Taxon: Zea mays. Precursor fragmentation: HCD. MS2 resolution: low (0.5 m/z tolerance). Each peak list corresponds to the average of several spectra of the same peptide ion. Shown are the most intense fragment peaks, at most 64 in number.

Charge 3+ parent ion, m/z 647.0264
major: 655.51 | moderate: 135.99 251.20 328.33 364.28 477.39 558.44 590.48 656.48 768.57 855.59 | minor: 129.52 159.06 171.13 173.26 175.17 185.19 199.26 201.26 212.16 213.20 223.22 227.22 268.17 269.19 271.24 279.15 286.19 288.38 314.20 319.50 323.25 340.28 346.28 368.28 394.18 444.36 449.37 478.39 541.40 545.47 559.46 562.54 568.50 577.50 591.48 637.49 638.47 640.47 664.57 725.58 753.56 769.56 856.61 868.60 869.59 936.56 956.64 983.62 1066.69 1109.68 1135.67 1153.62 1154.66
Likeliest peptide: HILLIYDDTSLPNGVLR (prob. 0.99)
Share of listed intensity explained: 73%; Bonds covered: 14 of 16; Protein match: Chloroplastic group IIB intron splicing facilitator CRS2, chloroplastic (CRS2, Q9M5P4); Residues: 145-161; Protein's organism: Zea mays; Residues whose order the peaks leave open: H1-I2, G14-V15
Fragment matches:
  175.17 y1
  223.22 a2
  251.20 b2
  271.24 y2-NH3
  288.38 y2
  328.33 y6++
  346.28 b3-H2O
  364.28 b3
  444.36 y4
  449.37 a4
  477.39 b4
  478.39 b4 isotope
  541.40 y5-NH3
  558.44 y5
  559.46 y5 isotope
  590.48 b5
  591.48 b5 isotope
  637.49 y6-H2O
  638.47 y6-NH3
  655.51 y6
  656.48 y6 isotope
  725.58 a6
  753.56 b6
  768.57 y7
  769.56 y7 isotope
  855.59 y8
  856.61 y8 isotope
  868.60 b7
  869.59 b7 isotope
  956.64 y9
  983.62 b8
  1153.62 b10-H2O
  1154.66 b10-H2O isotope